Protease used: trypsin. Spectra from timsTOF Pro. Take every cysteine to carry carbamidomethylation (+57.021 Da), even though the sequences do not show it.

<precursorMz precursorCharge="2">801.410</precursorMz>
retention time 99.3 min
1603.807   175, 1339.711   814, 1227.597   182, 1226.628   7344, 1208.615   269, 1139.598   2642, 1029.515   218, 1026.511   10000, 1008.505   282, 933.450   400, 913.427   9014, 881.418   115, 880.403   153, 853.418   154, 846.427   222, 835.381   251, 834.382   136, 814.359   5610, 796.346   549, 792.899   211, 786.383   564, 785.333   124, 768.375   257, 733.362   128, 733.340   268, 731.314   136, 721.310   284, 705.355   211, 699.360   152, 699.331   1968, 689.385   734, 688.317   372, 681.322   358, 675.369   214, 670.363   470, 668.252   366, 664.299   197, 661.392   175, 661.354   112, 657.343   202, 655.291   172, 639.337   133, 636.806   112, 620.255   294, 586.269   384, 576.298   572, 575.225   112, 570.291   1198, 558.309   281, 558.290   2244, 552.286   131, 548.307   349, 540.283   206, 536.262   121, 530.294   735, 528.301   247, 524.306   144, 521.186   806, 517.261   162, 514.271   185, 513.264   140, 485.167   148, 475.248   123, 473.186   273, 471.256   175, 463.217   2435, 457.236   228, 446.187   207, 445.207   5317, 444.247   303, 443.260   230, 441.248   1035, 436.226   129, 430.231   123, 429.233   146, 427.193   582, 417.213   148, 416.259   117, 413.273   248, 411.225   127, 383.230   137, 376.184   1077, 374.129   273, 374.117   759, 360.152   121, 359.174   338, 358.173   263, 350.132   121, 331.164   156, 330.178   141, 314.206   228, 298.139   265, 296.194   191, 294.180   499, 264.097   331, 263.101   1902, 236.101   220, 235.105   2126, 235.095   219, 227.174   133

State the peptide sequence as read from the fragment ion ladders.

With a charge of 2+, the precursor at m/z 801.410 amounts to 1600.805 Da as a neutral molecule.

Starting from water plus a proton (19.018), the y series reads from the C-terminus:
y2 294.180: +275.162 = possibly F + K (order not shown)
y3 441.248: +147.068 = F
y4 570.291: +129.043 = E
y5 699.331: +129.040 = E
y6 814.359: +115.028 = D
y7 913.427: +99.068 = V
y8 1026.511: +113.084 = L/I
y9 1139.598: +113.087 = L/I
y10 1226.628: +87.030 = S
y11 1339.711: +113.083 = L/I
Subtracting the last y ion from MH+: 262.10 = possibly D + F (order not shown)

b series, reading in from the N-terminus, initial value a proton (1.007):
b2 263.101: +262.094 = possibly D + F, or M + M (order not shown)
b3 376.184: +113.083 = L/I
b4 463.217: +87.033 = S
b5 576.298: +113.081 = L/I
b6 689.385: +113.087 = L/I

Result: (262.094 Da)LSLLVDEEF(275.162 Da), incomplete where a mass is shown. L stands for leucine or isoleucine, which have the same mass.

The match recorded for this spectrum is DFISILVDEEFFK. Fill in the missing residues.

DF accounts for the 262.094 gap (calc. 262.095).
FK accounts for the 275.162 gap (calc. 275.163).
Total: 1600.802 Da calculated, 1600.805 Da from the precursor.

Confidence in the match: 99%
Explained peaks:
ion	m/z
internal-IL	227.174
a2	235.105
b2	263.101
y2	294.180
internal-ISI-H2O	296.194
internal-ISI	314.206
b3-H2O	358.173
internal-DEE	374.117
b3	376.184
internal-SILV	413.273
y3	441.248
b4-H2O	445.207
b4	463.217
internal-VDEE	473.186
internal-DEEF	521.186
a5	548.307
y4-H2O	552.286
b5-H2O	558.290
y4	570.291
b5	576.298
y11-H2O 2+	661.354
a6	661.392
y11 2+	670.363
y5-H2O	681.322
b6	689.385
y5	699.331
prec-NH3 2+	792.899
y6-H2O	796.346
y6	814.359
y7	913.427
y8-H2O	1008.505
y8	1026.511
y9	1139.598
y10-H2O	1208.615
y10	1226.628
y11	1339.711